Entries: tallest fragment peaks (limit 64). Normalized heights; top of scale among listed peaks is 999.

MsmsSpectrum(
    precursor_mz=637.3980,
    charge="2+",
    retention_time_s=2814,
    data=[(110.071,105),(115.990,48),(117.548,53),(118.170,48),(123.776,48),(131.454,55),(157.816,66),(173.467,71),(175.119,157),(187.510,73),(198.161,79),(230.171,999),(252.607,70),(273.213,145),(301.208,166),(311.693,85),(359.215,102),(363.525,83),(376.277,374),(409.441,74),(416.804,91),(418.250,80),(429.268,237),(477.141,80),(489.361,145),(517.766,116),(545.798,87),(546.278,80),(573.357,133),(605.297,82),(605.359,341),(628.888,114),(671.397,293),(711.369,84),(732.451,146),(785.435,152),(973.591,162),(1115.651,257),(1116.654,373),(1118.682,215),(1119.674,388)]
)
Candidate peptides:
1. [TMT6plex]-AQLENLK[TMT6plex] (0.99)
Chemical formula: C51[13C]8H102N12[15N]2O16
Calculated monoisotopic mass: 1272.7807 Da
Precursor mass error: +0.6 ppm
Intensity explained: 45%
Bonds covered: 6 of 6
Source protein: Huntingtin interacting protein 1 (HIP1, A0ABI7WAI4)
Taxon: Felis catus
Stretches of unproven order: none
Explained peaks: 230.171 cleaved tag, 273.213 a(1), 301.208 b(1), 376.277 y(1), 429.268 b(2), 489.361 y(2), 628.888 prec-NH3^2, 671.397 b(4), 732.451 y(4), 785.435 b(5), 973.591 y(6)

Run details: Sample from Felis catus. Conditions of this sample: material: kidney medulla. Digest: trypsin. The instrument was Orbitrap Fusion Lumos.